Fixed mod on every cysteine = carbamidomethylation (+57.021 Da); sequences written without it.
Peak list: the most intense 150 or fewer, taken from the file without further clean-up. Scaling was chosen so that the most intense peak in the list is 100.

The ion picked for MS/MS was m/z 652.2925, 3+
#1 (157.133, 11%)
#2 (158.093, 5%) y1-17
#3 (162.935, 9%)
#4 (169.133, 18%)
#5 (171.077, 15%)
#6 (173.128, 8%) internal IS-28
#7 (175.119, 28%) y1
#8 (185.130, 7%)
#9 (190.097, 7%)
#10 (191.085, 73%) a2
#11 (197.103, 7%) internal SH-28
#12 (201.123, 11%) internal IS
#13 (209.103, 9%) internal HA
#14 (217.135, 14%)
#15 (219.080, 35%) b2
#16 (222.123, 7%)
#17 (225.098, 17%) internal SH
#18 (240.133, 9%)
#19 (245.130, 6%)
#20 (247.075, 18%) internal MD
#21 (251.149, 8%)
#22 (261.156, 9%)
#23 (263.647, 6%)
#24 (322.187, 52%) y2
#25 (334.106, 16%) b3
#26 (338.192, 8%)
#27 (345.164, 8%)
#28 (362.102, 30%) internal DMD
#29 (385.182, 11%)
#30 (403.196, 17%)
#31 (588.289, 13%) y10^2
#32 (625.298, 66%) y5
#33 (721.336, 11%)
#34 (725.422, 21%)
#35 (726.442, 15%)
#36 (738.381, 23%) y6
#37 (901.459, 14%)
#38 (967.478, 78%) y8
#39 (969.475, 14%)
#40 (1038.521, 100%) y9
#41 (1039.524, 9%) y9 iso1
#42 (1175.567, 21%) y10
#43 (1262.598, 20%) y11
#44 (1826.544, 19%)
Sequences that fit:
1) SMDMDISHATQISSEFR: 0.99
PTMs: none | Formula: C80H127N23O30S2 | Mass error: -0.2 ppm | Cleavages seen: 10 of 16 | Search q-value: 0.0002 | Measured neutral mass: 1953.856 Da | Stretches of unproven order: S1-M2, M4-I6, T10-Q11, S13-E15

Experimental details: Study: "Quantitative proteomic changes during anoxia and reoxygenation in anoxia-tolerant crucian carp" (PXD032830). Experimental condition: organism: Carassius carassius. Digestion protease: trypsin. For these measurements the instrument was Q Exactive.